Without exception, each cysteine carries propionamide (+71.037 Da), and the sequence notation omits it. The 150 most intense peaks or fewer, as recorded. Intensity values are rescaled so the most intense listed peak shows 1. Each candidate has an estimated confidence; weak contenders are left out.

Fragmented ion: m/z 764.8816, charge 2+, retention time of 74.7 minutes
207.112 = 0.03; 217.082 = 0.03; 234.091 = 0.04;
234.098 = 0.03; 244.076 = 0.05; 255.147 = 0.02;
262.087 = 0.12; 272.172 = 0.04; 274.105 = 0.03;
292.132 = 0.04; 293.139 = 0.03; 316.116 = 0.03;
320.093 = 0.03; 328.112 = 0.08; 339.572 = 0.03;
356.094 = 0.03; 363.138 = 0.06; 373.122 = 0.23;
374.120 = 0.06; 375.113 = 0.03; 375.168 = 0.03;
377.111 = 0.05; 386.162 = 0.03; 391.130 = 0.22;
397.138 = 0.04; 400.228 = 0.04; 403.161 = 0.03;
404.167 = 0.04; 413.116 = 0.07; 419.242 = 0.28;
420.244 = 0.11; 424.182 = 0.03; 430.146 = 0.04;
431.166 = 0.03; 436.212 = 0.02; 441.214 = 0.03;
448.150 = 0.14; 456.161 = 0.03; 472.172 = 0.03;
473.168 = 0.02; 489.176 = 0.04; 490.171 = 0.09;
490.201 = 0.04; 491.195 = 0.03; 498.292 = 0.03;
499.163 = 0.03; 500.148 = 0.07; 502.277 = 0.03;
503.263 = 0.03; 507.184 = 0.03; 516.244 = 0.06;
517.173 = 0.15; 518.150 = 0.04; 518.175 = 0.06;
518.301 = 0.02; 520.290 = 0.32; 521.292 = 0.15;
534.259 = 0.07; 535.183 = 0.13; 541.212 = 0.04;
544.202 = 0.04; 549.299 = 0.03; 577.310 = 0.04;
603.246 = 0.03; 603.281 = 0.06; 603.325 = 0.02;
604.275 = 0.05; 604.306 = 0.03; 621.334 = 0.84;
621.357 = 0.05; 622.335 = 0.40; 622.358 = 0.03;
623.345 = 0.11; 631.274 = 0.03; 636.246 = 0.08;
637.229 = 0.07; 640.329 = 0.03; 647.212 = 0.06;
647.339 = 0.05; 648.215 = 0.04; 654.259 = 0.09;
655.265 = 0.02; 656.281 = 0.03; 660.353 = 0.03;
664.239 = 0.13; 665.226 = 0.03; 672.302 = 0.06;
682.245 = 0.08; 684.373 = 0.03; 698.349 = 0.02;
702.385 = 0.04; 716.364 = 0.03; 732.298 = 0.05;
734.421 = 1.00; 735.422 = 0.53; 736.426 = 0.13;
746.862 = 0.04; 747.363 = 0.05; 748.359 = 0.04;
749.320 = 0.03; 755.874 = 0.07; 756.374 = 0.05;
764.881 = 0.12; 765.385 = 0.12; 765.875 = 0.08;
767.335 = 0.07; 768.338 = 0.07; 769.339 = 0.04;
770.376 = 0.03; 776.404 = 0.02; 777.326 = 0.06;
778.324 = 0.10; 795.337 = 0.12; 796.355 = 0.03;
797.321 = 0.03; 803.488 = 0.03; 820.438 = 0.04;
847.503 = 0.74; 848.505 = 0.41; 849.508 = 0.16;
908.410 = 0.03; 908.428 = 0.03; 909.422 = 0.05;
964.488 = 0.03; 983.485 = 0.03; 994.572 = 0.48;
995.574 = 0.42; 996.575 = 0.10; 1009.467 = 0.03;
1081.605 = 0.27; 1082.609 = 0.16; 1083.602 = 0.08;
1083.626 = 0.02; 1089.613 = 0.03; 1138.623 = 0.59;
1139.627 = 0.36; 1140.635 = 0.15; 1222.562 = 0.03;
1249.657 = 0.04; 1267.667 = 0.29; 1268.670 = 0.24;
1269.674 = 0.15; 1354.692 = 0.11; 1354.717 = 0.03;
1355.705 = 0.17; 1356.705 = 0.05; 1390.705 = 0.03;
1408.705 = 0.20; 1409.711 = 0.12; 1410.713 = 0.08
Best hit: CSEGSFLLTTFPR
How sure: 99%
Next best: -
Formula: C68H105N17O21S; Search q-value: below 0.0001; Protein match: Non-POU domain-containing octamer-binding protein (NONO, Q15233)
Labelled peaks:
217.082 → internal-SE
234.091 → a2
244.076 → b2-18
255.147 → y2-17
262.087 → b2
272.172 → y2
274.105 → internal-SEG
292.132 → internal-GSF
363.138 → a3
373.122 → b3-18
391.130 → b3
419.242 → y3
420.244 → y3 M+1
430.146 → b4-18
448.150 → b4
502.277 → y4-18
503.263 → y4-17
507.184 → a5
517.173 → b5-18
518.175 → b5-18 M+1
520.290 → y4
521.292 → y4 M+1
535.183 → b5
603.325 → y5-18
604.306 → y5-17
621.334 → y5
622.335 → y5 M+1
654.259 → a6
655.265 → a6 M+1
664.239 → b6-18
682.245 → b6
734.421 → y6
735.422 → y6 M+1
736.426 → y6 M+2
755.874 → parent-18(2+)
756.374 → parent-18(2+) M+1
764.881 → parent(2+)
765.385 → parent(2+) M+1
777.326 → b7-18
795.337 → b7
847.503 → y7
848.505 → y7 M+1
849.508 → y7 M+2
908.428 → b8
994.572 → y8
995.574 → y8 M+1
996.575 → y8 M+2
1009.467 → b9
1081.605 → y9
1082.609 → y9 M+1
1138.623 → y10
1139.627 → y10 M+1
1140.635 → y10 M+2
1249.657 → y11-18
1267.667 → y11
1268.670 → y11 M+1
1269.674 → y11 M+2
1354.692 → y12
1355.705 → y12 M+1
1356.705 → y12 M+2

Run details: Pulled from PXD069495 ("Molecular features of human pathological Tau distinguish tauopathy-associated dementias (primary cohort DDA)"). Source organism: Homo sapiens. The sample: material: cerebral cortex; clinical group: chronic traumatic encephalopathy; extract: sarkosyl-insoluble fraction. Peptides were generated by digestion with trypsin. Acquired on timsTOF Pro.